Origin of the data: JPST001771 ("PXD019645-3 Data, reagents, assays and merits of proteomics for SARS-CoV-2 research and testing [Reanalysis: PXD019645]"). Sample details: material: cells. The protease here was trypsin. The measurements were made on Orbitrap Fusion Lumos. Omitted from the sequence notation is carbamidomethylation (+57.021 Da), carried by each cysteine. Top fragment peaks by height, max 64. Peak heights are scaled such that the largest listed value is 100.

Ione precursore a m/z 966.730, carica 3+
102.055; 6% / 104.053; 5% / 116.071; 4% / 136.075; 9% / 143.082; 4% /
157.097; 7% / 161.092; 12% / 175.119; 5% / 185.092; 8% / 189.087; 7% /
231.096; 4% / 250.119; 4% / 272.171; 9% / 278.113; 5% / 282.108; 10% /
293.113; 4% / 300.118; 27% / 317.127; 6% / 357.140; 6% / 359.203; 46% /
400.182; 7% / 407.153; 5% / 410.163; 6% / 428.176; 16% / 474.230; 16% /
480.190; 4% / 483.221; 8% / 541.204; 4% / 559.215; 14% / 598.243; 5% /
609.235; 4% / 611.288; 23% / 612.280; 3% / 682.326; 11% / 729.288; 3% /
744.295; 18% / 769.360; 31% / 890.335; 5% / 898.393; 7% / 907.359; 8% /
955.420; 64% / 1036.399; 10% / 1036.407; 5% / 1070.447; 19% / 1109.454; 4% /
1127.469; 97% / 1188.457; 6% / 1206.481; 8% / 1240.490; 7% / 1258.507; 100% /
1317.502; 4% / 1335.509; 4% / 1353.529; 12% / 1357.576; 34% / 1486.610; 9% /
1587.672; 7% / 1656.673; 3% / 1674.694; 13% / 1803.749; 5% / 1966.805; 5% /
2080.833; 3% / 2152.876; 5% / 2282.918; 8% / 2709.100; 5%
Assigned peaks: {"175.119": "y1", "272.171": "y2", "359.203": "y3", "474.230": "y4", "611.288": "y5", "682.326": "y6", "769.360": "y7", "898.393": "y8", "955.420": "y9", "1070.447": "y10", "1127.469": "y11", "1258.507": "y12", "1357.576": "y13", "1486.610": "y14", "1587.672": "y15", "1674.694": "y16", "1803.749": "y17", "1966.805": "y18", "2080.833": "y19", "2282.918": "y21", "189.087": "b2", "1109.454": "y11-H2O", "1240.490": "y12-H2O", "598.243": "b7-H2O", "729.288": "b8-H2O", "1206.481": "b12-H2O", "1353.529": "b27-H2O²⁺", "161.092": "a2", "157.097": "SP-CO internal", "185.092": "SP internal", "231.096": "TE internal", "250.119": "NY-CO internal", "278.113": "NY internal", "282.108": "PSD-H2O internal", "293.113": "YE internal", "300.118": "PSD internal", "317.127": "MAN internal", "357.140": "PSDG internal", "407.153": "NYE internal", "428.176": "PSDGA internal", "480.190": "MANY internal", "559.215": "PSDGAM internal", "102.055": "immonium E", "104.053": "immonium M", "136.075": "immonium Y"}
Interpretation: TSPSDGAMANYESTEVMGDGESAHDSPR
Reliability: secure, 99%
Mods: none
Share of listed intensity explained: 86%
Bonds covered: 21 of 27
Neutral mass: 2897.168 Da